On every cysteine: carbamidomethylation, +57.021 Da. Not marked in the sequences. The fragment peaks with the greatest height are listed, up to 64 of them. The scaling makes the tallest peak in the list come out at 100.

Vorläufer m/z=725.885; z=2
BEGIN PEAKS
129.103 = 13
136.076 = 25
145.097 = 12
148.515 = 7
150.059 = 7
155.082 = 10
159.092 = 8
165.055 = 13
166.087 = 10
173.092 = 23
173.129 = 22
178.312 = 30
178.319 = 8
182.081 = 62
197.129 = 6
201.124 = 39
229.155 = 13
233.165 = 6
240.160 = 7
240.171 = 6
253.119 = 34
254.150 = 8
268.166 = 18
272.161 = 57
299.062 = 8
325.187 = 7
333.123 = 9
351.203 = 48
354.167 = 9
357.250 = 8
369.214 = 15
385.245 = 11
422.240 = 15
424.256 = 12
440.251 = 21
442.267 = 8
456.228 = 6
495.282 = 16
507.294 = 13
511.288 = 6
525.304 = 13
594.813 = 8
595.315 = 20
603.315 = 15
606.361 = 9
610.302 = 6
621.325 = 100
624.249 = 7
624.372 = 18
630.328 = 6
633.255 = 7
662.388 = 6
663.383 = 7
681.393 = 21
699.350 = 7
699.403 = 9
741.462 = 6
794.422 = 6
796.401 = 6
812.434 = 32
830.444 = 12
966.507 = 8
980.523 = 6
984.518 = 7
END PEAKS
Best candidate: SLALGTVGMPGLTAY
Probability correct: 0.99
PTMs: none | Elemental formula: C65H107N15O20S | Share of listed intensity explained: 63% | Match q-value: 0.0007 | Protein match: Prostaglandin reductase 1 (PTGR1, Q14914) | Location: 116-130 | Species: Homo sapiens | Residues whose order the peaks leave open: S1-L2, T6-G8, P10-G11
Peak annotations:
BEGIN PEAKS
129.103 = 13 unassigned
136.076 = 25 immonium Y
145.097 = 12 internal TA-CO
148.515 = 7 unassigned
150.059 = 7 unassigned
155.082 = 10 internal PG
159.092 = 8 unassigned
165.055 = 13 unassigned
166.087 = 10 unassigned
173.092 = 23 internal TA
173.129 = 22 a2
178.312 = 30 unassigned
178.319 = 8 unassigned
182.081 = 62 y1
197.129 = 6 unassigned
201.124 = 39 b2
229.155 = 13 unassigned
233.165 = 6 unassigned
240.160 = 7 unassigned
240.171 = 6 unassigned
253.119 = 34 y2
254.150 = 8 b3-H2O
268.166 = 18 internal PGL
272.161 = 57 b3
299.062 = 8 unassigned
325.187 = 7 unassigned
333.123 = 9 unassigned
351.203 = 48 unassigned
354.167 = 9 y3
357.250 = 8 a4
369.214 = 15 internal PGLT
385.245 = 11 b4
422.240 = 15 unassigned
424.256 = 12 b5-H2O
440.251 = 21 internal PGLTA
442.267 = 8 b5
456.228 = 6 unassigned
495.282 = 16 unassigned
507.294 = 13 unassigned
511.288 = 6 unassigned
525.304 = 13 b6-H2O
594.813 = 8 unassigned
595.315 = 20 unassigned
603.315 = 15 y6-H2O
606.361 = 9 unassigned
610.302 = 6 unassigned
621.325 = 100 y6
624.249 = 7 unassigned
624.372 = 18 b7-H2O
630.328 = 6 unassigned
633.255 = 7 unassigned
662.388 = 6 unassigned
663.383 = 7 unassigned
681.393 = 21 b8-H2O
699.350 = 7 unassigned
699.403 = 9 b8
741.462 = 6 unassigned
794.422 = 6 unassigned
796.401 = 6 unassigned
812.434 = 32 b9-H2O
830.444 = 12 b9
966.507 = 8 b11-H2O
980.523 = 6 unassigned
984.518 = 7 b11
END PEAKS

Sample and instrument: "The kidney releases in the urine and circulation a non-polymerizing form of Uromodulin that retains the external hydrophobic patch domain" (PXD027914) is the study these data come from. Material from Homo sapiens was analysed. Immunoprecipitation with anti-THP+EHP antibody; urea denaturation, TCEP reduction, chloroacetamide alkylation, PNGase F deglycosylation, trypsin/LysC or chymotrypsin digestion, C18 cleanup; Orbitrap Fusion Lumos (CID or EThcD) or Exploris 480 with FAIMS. Sample conditions: method: Orbitrap Fusion Lumos, chymotrypsin digest, EThcD. Protease used: chymotrypsin. Fragmentation mode: HCD.